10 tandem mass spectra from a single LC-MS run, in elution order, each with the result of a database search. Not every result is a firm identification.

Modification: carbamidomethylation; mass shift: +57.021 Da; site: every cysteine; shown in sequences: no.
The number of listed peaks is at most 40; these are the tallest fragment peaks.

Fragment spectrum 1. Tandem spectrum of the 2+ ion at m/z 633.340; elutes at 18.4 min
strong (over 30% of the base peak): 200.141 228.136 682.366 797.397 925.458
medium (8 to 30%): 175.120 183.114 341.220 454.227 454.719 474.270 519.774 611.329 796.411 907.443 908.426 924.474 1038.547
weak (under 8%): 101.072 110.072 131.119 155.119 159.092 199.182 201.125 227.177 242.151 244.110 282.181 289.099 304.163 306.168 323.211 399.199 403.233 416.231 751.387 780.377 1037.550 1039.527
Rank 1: NLIQN(+0.98)AHAVER 98%
PTMs: deamidation on N5 | From protein: Nucleoprotein (NP, A0A6G9JWQ2) | Residues: 106-116
Annotated peaks:
101.072,Q immonium
110.072,H immonium
175.120,y1
199.182,internal LI-CO
200.141,a2
227.177,internal LI
228.136,b2
242.151,internal IQ
304.163,y2
306.168,y5^2
323.211,b3-H2O
341.220,b3
399.199,y7^2
403.233,y3
454.227,y8-H2O^2
454.719,y8-NH3^2
474.270,y4
519.774,y9^2
611.329,y5
682.366,y6
797.397,y7
907.443,y8-H2O
908.426,y8-NH3
925.458,y8
1038.547,y9

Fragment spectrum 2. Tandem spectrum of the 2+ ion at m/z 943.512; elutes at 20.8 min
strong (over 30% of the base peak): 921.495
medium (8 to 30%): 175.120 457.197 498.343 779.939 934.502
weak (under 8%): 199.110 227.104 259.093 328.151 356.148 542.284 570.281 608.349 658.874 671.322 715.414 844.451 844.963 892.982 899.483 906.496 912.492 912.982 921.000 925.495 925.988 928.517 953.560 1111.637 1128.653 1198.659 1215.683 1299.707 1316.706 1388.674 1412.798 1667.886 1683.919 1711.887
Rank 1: TPEEITSGTGGTTRPIIR 45% or TPEEITSGTSGTARPIIR 40%
Annotated peaks, taking the likeliest candidate:
175.120,y1
199.110,b2
227.104,internal PE
259.093,internal EE
328.151,b3
356.148,internal PEE
457.197,b4
498.343,y4
542.284,a5
570.281,b5
608.349,y12^2
658.874,y13^2
671.322,b6
715.414,y14^2
779.939,y15^2
844.451,y16^2
892.982,y17^2
934.502,precursor-H2O^2
953.560,y9-NH3
1111.637,y11-NH3
1128.653,y11
1198.659,y12-NH3
1215.683,y12
1299.707,y13-NH3
1388.674,b14
1412.798,y14-NH3
1711.887,b17

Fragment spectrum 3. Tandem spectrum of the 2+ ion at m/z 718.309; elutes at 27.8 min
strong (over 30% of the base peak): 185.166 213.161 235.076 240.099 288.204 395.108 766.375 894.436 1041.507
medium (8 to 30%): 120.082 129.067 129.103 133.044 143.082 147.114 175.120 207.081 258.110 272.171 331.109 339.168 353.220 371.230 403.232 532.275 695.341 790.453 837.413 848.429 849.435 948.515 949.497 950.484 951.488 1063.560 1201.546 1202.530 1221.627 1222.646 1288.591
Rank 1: M(+15.99)SCFGAAYEDLR 99%
PTMs: oxidation on M1 | From protein: Nucleoprotein (NP, A0A6G9JWQ2) | Residues: 387-398
Annotated peaks:
120.082,F immonium
129.067,internal GA
133.044,C(cam) immonium
143.082,internal AA
175.120,y1
207.081,a2
235.076,b2
288.204,y2
331.109,b3-CH4SO
395.108,b3
403.232,y3
532.275,y4
695.341,y5
766.375,y6
837.413,y7
894.436,y8
1041.507,y9
1201.546,y10

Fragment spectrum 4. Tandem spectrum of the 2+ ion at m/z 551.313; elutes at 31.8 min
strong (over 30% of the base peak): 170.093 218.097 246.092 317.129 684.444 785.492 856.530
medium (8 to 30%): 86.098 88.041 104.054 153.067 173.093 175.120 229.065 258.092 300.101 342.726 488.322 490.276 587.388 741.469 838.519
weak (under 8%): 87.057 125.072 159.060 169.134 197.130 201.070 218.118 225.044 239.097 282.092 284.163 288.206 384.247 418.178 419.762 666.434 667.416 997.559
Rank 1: NMATPVSILR 99%
PTMs: none | From protein: Nucleoprotein (NP, A0A6G9JWQ2) | Residues: 364-373
Annotated peaks:
86.098,L/I immonium
87.057,a1
104.054,M immonium
169.134,internal PV-CO
173.093,internal AT
175.120,y1
197.130,internal PV
218.097,a2
229.065,b2-NH3
246.092,b2
284.163,internal PVS
288.206,y2
300.101,b3-NH3
317.129,b3
342.726,y6^2
384.247,y7-H2O^2
418.178,b4
419.762,y8-H2O^2
488.322,y4
587.388,y5
666.434,y6-H2O
667.416,y6-NH3
684.444,y6
785.492,y7
838.519,y8-H2O
856.530,y8

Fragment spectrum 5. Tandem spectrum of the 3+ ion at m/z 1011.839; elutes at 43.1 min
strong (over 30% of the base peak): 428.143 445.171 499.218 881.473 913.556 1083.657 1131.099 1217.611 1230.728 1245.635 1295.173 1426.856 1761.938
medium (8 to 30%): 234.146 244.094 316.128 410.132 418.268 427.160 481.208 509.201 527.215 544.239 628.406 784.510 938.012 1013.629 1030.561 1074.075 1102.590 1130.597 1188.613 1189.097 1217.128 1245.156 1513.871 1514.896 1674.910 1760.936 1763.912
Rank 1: unassigned

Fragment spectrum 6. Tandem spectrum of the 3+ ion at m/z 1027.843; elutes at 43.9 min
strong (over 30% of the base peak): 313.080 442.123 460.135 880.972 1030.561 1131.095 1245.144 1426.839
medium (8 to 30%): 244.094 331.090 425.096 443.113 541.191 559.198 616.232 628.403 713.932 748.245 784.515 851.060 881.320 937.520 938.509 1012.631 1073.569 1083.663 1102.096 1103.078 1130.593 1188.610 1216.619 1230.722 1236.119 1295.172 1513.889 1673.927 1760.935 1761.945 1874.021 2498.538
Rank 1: SGGNEAGGDGGYGQISCSPVFAVERPIALSK as its M+1 isotope 85%
PTMs: only the fixed ones | From protein: Nucleoprotein (NP, A0A2Z4X9V7) | Residues: 448-478
Annotated peaks:
628.403,y6
713.932,y13^2
784.515,y7
880.972,y16^2
937.520,y17^2
1012.631,y9
1083.663,y10
1103.078,y20-NH3^2
1131.095,y21-H2O^2
1230.722,y11
1426.839,y13
1513.889,y14
1673.927,y15
1760.935,y16
1761.945,y16 13C
1874.021,y17

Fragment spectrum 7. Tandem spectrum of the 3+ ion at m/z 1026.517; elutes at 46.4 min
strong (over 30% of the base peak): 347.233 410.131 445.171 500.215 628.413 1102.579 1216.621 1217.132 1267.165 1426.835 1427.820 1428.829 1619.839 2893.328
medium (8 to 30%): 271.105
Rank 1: SGGNEVSGEGGSGQISCSPVFAVERPIALSK as its M+1 isotope 55%
Annotated peaks:
347.233,y3
445.171,b5
628.413,y6
1426.835,y13

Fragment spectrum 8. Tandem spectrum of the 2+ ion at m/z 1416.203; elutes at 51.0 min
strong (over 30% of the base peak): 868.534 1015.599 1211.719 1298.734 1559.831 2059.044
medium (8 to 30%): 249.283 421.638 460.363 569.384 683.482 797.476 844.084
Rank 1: SGGNEIGGDGGSGQISCSPVFAVERPIAL 60%
Annotated peaks:
569.384,y5
797.476,y7
868.534,y8
1015.599,y9
1211.719,y11
1298.734,y12

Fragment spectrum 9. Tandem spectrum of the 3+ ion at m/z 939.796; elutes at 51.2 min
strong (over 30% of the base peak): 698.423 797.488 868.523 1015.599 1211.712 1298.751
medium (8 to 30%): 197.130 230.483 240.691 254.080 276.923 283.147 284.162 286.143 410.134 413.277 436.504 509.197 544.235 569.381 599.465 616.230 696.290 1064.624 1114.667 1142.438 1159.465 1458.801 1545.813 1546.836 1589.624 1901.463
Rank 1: SGGNEVGGDGGSGQISCSPVFAVERPIAL 90%
PTMs: only the fixed ones | From protein: Nucleoprotein (NP, A0A482JQU0) | Residues: 448-476
Annotated peaks:
197.130,internal PV
284.162,internal SPV
286.143,internal EVG
413.277,y4
544.235,b6
569.381,y5
698.423,y6
797.488,y7
868.523,y8
1015.599,y9
1114.667,y10
1142.438,b14-NH3
1159.465,b14
1211.712,y11
1298.751,y12
1458.801,y13
1545.813,y14
1589.624,b18-NH3

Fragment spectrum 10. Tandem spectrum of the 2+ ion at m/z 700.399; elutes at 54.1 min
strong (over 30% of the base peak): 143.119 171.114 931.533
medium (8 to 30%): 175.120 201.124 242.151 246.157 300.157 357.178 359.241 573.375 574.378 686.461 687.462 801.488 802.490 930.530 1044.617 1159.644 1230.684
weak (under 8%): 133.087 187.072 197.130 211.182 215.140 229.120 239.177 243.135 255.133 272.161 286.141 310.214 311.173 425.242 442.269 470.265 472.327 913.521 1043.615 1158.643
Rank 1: GIADIEDLTLLAR 99%
PTMs: none | From protein: Nucleoprotein (NP, A0A6G9JWQ2) | Residues: 307-319
Annotated peaks:
143.119,a2
171.114,b2
175.120,y1
187.072,internal AD
197.130,internal LT-H2O
201.124,internal DI-CO
215.140,internal LT
229.120,internal DI
242.151,b3
243.135,internal IE
246.157,y2
300.157,internal IAD
357.178,b4
359.241,y3
442.269,a5
470.265,b5
472.327,y4
573.375,y5
686.461,y6
801.488,y7
930.530,y8
1043.615,y9
1158.643,y10

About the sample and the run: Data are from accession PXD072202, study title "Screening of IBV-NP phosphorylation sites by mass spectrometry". The study's record names Influenza B virus and Influenza B virus (B/Yamanashi/61/2008). The sample: strain: B/Yamanashi/61/2008; extract: in-gel tryptic digest. The protease here was trypsin. Instrument | Q Exactive.